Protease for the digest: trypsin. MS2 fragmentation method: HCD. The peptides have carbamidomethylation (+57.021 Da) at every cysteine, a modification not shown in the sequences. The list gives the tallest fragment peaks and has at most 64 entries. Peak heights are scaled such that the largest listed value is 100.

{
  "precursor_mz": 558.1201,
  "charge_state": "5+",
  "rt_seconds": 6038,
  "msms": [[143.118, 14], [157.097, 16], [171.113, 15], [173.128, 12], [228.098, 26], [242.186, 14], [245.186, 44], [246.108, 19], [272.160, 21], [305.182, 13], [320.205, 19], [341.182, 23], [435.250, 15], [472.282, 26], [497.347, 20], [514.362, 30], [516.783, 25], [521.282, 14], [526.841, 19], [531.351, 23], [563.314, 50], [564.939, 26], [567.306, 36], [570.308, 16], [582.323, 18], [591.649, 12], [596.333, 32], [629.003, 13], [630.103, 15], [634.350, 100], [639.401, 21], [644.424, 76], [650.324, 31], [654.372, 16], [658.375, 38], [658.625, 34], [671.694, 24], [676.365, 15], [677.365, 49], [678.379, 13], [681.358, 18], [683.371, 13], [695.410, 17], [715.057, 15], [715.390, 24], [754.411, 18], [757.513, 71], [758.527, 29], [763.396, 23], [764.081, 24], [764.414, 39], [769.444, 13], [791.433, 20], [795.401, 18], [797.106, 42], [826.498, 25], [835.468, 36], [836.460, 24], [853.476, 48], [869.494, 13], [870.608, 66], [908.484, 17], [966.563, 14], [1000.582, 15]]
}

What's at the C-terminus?
Lysine, K.

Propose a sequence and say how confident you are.
GVLKVFLENVIRDAVTYTEHAKRK (confidence 99%)

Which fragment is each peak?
{"b2+": 157.097, "a3+": 242.186, "int AVT": 272.160, "y5++": 320.205, "y7++": 435.250, "b5+": 497.347, "y8++": 516.783, "y14+++": 563.314, "y9++": 567.306, "y15+++": 596.333, "y16+++": 634.350, "y5+": 639.401, "y17+++": 677.365, "y18+++": 715.057, "y18+++ M+1": 715.390, "y19+++": 764.081, "y19+++ M+1": 764.414, "b14-NH3++": 769.444, "y20+++": 797.106, "y14-H2O++": 835.468, "y7+": 869.494, "b9+": 1000.582}